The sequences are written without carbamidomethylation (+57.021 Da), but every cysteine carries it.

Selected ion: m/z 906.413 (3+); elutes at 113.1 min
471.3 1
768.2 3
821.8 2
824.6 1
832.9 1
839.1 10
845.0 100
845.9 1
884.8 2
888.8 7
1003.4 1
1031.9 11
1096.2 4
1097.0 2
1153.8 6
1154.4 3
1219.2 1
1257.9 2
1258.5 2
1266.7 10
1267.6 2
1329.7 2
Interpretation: ANPEDEGTQQLWCEVTLGDENRR (confidence 90%)
Molecular formula: C111H173N35O43S | Calculated mass: 2716.2147 Da | Share of listed intensity explained: 87% | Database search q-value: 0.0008 | Protein's organism: Canis lupus | Residues whose order the peaks leave open: A1-N2, P3-E4, G7-Q9, Q10-L11, W12-R23
Peak assignments:
471.3 1 unassigned
768.2 3 y12²⁺
821.8 2 unassigned
824.6 1 unassigned
832.9 1 unassigned
839.1 10 y21-H2O³⁺ or y21-NH3³⁺
845.0 100 y21³⁺
845.9 1 unassigned
884.8 2 unassigned
888.8 7 y14²⁺
1003.4 1 unassigned
1031.9 11 y17²⁺
1096.2 4 y18²⁺
1097.0 2 unassigned
1153.8 6 y19²⁺
1154.4 3 unassigned
1219.2 1 unassigned
1257.9 2 unassigned
1258.5 2 unassigned
1266.7 10 y21²⁺
1267.6 2 unassigned
1329.7 2 unassigned

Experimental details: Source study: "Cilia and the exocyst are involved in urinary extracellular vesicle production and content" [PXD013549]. Source species: Canis lupus familiaris. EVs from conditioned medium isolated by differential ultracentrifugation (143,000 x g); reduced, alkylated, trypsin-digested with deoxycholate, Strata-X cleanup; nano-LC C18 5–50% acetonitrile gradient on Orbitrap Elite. Sample conditions: strain: MDCK; material: extracellular vesicles from conditioned medium; medium: MEM with 5% exosome-depleted FBS; extract: ultracentrifugation pellet, tryptic digest. The protease here was trypsin. Instrument = LTQ Orbitrap Elite. Expect fragment mass errors of up to 0.5 m/z.